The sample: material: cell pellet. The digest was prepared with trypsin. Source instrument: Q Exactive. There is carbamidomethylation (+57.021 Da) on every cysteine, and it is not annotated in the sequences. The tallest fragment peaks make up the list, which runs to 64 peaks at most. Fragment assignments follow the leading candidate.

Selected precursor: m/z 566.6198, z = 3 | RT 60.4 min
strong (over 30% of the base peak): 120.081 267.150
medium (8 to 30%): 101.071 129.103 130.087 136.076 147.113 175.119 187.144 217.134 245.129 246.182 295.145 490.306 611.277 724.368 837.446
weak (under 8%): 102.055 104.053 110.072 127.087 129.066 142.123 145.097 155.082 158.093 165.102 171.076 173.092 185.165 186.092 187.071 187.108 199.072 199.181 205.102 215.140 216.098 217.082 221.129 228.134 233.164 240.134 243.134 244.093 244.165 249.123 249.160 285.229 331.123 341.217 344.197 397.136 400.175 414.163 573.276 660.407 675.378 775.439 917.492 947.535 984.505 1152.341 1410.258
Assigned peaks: {"y_1": 147.11, "y_2": 246.18, "y_4": 490.31, "y_6": 660.41, "y_7": 775.44, "y_9": 947.54, "b_2": 216.10, "b_3": 331.12, "y_1-H2O": 129.10, "y_1-NH3": 130.09, "b_2-NH3": 199.07, "b_4-H2O": 414.16, "internal ADG": 244.09, "internal PFV": 344.20, "imm F": 120.08}
Hits: {"TNDTFTATADGLPFVK": 0.99}
Modifications: none | Formula: C76H116N18O26 | Mass error: +4.0 ppm | Explained intensity: 41% | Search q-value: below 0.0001 | Measured neutral mass: 1696.838 Da | Residues the ladder does not order: T1-N2, T4-A7, T8-A9, G11-L12, P13-F14